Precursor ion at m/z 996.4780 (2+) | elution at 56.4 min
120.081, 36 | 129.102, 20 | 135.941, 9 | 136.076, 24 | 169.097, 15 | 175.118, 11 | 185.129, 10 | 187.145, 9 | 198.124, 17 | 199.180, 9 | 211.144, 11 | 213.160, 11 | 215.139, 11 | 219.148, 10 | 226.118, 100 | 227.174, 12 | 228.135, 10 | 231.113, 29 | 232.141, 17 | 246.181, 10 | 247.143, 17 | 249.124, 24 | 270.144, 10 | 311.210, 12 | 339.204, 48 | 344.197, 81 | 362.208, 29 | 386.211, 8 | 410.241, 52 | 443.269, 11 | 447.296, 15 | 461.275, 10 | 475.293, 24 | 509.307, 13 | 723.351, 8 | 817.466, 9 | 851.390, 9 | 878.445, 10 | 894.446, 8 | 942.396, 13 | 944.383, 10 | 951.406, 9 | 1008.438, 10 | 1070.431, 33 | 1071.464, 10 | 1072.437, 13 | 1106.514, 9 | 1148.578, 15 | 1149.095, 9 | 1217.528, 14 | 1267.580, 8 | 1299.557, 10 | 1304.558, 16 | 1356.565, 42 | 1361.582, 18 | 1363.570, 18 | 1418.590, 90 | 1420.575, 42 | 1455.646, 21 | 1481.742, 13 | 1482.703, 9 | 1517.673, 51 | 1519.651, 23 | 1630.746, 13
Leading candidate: FTIIVGGSFGAGNYAMC[Propionamide]GR
Estimated probability: 0.65
Other contenders: none in contention
Neutral mass: 1990.941 Da
Peaks accounted for:
120.081, 36 immonium F | 129.102, 20 n/a | 135.941, 9 n/a | 136.076, 24 immonium Y | 169.097, 15 n/a | 175.118, 11 y1 | 185.129, 10 n/a | 187.145, 9 int(TI-CO) | 198.124, 17 n/a | 199.180, 9 int(II-CO) | 211.144, 11 n/a | 213.160, 11 int(IV) | 215.139, 11 int(TI) | 219.148, 10 n/a | 226.118, 100 n/a | 227.174, 12 int(II) | 228.135, 10 n/a | 231.113, 29 b2-H2O | 232.141, 17 y2 | 246.181, 10 n/a | 247.143, 17 n/a | 249.124, 24 b2 | 270.144, 10 n/a | 311.210, 12 n/a | 339.204, 48 n/a | 344.197, 81 b3-H2O | 362.208, 29 b3 | 386.211, 8 n/a | 410.241, 52 n/a | 443.269, 11 n/a | 447.296, 15 a4 | 461.275, 10 n/a | 475.293, 24 b4 | 509.307, 13 n/a | 723.351, 8 n/a | 817.466, 9 n/a | 851.390, 9 n/a | 878.445, 10 n/a | 894.446, 8 n/a | 942.396, 13 y8 | 944.383, 10 n/a | 951.406, 9 n/a | 1008.438, 10 n/a | 1070.431, 33 y10 | 1071.464, 10 n/a | 1072.437, 13 n/a | 1106.514, 9 n/a | 1148.578, 15 n/a | 1149.095, 9 n/a | 1217.528, 14 y11 | 1267.580, 8 n/a | 1299.557, 10 n/a | 1304.558, 16 y12 | 1356.565, 42 n/a | 1361.582, 18 y13 | 1363.570, 18 n/a | 1418.590, 90 y14 | 1420.575, 42 n/a | 1455.646, 21 n/a | 1481.742, 13 n/a | 1482.703, 9 n/a | 1517.673, 51 y15 | 1519.651, 23 n/a | 1630.746, 13 y16

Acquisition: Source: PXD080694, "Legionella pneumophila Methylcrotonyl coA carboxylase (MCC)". Organisms in this study: Legionella pneumophila subsp. pneumophila and Legionella pneumophila subsp. pneumophila str. Philadelphia 1. Sample details: strain: Philadelphia 1 (ATCC 33152); extract: StrepXT affinity purification, SDS-PAGE gel band. Digestion was done with trypsin. MS instrument: Orbitrap Exploris 240.